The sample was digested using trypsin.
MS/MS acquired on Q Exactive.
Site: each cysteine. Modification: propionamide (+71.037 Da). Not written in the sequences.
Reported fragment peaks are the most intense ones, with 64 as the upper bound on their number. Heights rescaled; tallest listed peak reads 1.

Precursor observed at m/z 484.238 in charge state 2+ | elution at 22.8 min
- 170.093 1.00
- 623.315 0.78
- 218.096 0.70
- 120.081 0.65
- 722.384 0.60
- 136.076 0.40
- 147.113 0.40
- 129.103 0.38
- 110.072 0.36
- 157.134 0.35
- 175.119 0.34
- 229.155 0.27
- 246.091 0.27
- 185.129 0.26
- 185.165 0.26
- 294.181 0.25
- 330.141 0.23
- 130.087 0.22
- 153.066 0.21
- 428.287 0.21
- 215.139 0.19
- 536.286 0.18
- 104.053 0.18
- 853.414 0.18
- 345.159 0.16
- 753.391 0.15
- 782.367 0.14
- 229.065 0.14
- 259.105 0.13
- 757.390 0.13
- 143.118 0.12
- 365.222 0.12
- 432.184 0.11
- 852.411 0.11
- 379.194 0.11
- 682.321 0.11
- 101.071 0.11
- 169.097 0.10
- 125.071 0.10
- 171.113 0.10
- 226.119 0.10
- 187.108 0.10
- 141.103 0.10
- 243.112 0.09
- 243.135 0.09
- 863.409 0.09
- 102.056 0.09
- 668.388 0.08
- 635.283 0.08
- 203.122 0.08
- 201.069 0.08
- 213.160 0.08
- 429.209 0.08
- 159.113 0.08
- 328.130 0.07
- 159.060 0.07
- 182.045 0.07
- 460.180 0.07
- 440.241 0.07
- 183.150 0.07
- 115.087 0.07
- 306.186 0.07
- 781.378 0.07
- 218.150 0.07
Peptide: NMVSGNAFK
Match probability: 0.99
Modifications: none
Molecular formula: C41H66N12O13S
Theoretical neutral mass: 966.4593 Da
Share of listed intensity explained: 43%
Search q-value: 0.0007
Specificity: one end was not made by the enzyme
Residues whose order the peaks leave open: N1-M2, G5-N6
Ion assignments: 147.113 y1 | 294.181 y2 | 365.222 y3 | 536.286 y5 | 623.315 y6 | 722.384 y7 | 246.091 b2 | 345.159 b3 | 129.103 y1-18 | 130.087 y1-17 | 229.065 b2-17 | 328.130 b3-17 | 218.096 a2 | 259.105 internal SGN | 330.141 internal SGNA | 104.053 imm M | 120.081 imm F